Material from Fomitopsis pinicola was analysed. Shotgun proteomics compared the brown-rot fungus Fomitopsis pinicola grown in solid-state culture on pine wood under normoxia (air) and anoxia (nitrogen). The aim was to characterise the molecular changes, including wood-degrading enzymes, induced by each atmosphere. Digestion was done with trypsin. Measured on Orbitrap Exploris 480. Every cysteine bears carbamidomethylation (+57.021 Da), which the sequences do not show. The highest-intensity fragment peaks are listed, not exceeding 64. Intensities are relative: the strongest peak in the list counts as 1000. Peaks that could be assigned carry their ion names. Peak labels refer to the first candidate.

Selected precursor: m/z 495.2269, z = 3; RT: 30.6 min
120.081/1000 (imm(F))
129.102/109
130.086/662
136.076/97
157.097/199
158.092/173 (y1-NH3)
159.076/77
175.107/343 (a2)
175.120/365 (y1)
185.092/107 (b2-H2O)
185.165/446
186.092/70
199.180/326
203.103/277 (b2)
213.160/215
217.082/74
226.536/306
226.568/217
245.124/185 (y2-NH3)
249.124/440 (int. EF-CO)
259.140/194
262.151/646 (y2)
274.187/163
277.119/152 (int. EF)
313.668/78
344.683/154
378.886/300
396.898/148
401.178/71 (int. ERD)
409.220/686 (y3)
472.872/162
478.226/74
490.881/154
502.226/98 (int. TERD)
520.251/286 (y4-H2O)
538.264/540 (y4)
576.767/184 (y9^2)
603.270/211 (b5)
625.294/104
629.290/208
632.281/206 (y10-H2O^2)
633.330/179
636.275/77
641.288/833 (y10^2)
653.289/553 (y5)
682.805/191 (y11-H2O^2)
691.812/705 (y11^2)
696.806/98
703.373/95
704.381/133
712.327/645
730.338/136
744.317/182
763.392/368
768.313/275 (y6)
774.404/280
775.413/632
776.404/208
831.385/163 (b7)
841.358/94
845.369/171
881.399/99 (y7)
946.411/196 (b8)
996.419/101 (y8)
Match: TTERDLDDEFSR
ID confidence: near certain
Modifications: none; Elemental formula: C60H94N18O26; Calculated monoisotopic mass: 1482.6587 Da; Precursor error: +0.1 ppm; Source protein: RRM domain-containing protein (FOMPIDRAFT_1022487, S8EIH4); Location: 86-97; Residues whose order the peaks leave open: none